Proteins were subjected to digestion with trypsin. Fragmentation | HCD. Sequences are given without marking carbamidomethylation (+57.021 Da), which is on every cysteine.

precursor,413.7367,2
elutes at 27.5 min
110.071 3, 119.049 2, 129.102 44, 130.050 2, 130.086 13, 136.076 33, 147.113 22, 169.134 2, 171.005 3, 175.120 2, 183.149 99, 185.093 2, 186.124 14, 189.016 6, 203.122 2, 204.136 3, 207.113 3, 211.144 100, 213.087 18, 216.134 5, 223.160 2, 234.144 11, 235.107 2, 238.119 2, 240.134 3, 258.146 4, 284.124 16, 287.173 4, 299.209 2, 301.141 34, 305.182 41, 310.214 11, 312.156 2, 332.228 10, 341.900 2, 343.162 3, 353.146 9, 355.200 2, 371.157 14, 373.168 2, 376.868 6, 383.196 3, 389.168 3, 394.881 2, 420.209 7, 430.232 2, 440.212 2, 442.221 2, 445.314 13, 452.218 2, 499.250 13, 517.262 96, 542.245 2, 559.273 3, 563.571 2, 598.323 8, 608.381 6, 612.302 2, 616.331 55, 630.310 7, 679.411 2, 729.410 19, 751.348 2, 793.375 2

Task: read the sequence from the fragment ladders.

With a charge of 2+, the precursor at m/z 413.7367 amounts to 825.459 Da as a neutral molecule.

y series, read from the C-terminus, starting from water plus a proton (19.018):
y1 147.113: +128.095 = K
y2 234.144: +87.031 = S
y3 305.182: +71.038 = A
y4 420.209: +115.027 = D
y5 517.262: +97.053 = P
y6 616.331: +99.069 = V
y7 729.410: +113.079 = L/I
How far from the last y ion to MH+? 97.06 = P

b ions: N-terminus first, starting mass one proton (1.007):
b2 211.144: +210.137 = maybe L/I + P; order not shown
b3 310.214: +99.070 = V

Result: PLVPDASK, 825.460 Da (calculated). Note that the steps do not separate L from I.

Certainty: 0.99
Assigned peaks:
m/z 211.144: b2
m/z 183.149: a2
m/z 517.262: y5
m/z 616.331: y6
m/z 129.102: y1-H2O
m/z 305.182: y3
m/z 147.113: y1
m/z 729.410: y7
m/z 213.087: int(PD)
m/z 284.124: int(PDA)
m/z 371.157: int(PDAS)
m/z 130.086: y1-NH3
m/z 499.250: y5-H2O
m/z 234.144: y2
m/z 310.214: b3
m/z 598.323: y6-H2O
m/z 420.209: y4
m/z 216.134: y2-H2O
m/z 287.173: y3-H2O
m/z 383.196: int(VPDA)
m/z 312.156: int(VPD)
m/z 185.093: int(PD-CO)